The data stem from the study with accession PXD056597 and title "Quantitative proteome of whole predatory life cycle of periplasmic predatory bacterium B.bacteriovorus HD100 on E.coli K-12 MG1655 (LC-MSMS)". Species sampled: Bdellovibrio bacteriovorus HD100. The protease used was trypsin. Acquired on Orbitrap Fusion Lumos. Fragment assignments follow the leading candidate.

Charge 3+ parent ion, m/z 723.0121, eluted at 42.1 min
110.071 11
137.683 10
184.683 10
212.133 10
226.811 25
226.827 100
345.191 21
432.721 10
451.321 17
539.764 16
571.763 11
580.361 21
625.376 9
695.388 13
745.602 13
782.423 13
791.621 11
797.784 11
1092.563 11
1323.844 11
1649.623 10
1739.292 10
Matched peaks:
- imm. H, 110.071
- b4(2+), 432.721
- y1, 451.321
- b6(2+), 571.763
- y2, 580.361
- y3, 695.388
- y4, 782.423
Top hit: (+304.21)-M(+15.99)QHFYDNESDEK(+304.21) (99%)
PTMs: a TMTpro tag on the N-terminus, oxidation on M1 and a TMTpro tag on K12
Calculated monoisotopic mass: 2166.0185 Da
Share of listed intensity explained: 26%
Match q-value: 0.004
Source protein: 6-hydroxymethylpterin diphosphokinase MptE-like domain-containing protein (Bd1677, Q6MMF6)
Precursor neutral mass: 2166.014 Da
Residues whose order the peaks leave open: M1-F4, Y5-D6, N7-E8